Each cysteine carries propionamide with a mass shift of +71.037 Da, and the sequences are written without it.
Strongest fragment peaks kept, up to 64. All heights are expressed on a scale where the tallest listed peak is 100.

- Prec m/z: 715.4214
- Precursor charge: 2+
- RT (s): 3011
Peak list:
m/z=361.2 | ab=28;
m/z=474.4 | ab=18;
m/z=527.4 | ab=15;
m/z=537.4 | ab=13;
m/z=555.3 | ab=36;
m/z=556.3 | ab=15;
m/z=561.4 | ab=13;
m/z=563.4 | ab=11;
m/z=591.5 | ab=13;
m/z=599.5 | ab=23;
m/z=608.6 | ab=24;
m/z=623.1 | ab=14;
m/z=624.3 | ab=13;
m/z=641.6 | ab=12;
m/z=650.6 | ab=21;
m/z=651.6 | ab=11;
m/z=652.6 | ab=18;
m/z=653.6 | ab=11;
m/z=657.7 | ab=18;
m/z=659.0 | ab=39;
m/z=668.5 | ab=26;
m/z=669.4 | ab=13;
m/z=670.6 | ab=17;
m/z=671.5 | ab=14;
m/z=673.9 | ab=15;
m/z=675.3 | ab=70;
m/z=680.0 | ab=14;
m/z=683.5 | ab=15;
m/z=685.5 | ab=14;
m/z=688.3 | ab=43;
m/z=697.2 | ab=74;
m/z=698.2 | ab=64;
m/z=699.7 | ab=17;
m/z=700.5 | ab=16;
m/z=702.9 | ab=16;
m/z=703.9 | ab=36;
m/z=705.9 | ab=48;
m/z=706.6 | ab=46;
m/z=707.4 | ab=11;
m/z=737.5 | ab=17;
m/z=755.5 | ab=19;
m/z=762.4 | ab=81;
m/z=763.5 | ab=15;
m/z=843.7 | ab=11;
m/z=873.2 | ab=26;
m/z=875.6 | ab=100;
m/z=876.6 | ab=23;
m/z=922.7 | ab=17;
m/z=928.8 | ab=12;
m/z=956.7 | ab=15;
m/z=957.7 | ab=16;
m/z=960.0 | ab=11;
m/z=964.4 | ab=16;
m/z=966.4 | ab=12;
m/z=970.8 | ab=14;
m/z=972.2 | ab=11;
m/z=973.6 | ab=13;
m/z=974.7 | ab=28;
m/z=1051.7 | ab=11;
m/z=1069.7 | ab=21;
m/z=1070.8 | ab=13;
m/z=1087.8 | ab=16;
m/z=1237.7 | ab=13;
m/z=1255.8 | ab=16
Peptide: LTQLVLSNSLSVR (prob. 0.99)
Bonds covered: 11 of 12; Neutral mass: 1428.828 Da; Order taken from the database: S11-V12
Peak identities: [(361.2, "y3"), (474.4, "y4"), (561.4, "y5"), (675.3, "y6"), (762.4, "y7"), (875.6, "y8"), (974.7, "y9"), (1087.8, "y10"), (608.6, "y11^2"), (659.0, "y12^2"), (555.3, "b5"), (668.5, "b6"), (755.5, "b7"), (956.7, "b9"), (1069.7, "b10"), (1255.8, "b12"), (537.4, "b5-18"), (737.5, "b7-18"), (1051.7, "b10-18"), (1237.7, "b12-18"), (527.4, "a5"), (556.3, "b5+i"), (669.4, "b6+i"), (763.5, "y7+i"), (876.6, "y8+i"), (1070.8, "b10+i")]

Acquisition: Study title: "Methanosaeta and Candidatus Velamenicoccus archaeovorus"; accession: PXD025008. Sample conditions: run type: fraction series; organism: Methanosaeta and Candidatus Velamenicoccus archaeovorus (enrichment culture); material: cells; medium: methanogenic medium with limonene as carbon source; fraction: gel slice 01. Cleavage enzyme: trypsin. The peptide ions were fragmented by CID; the mass spectrometer was LTQ Orbitrap Velos. The fragment scans are low resolution (about ±0.5 m/z).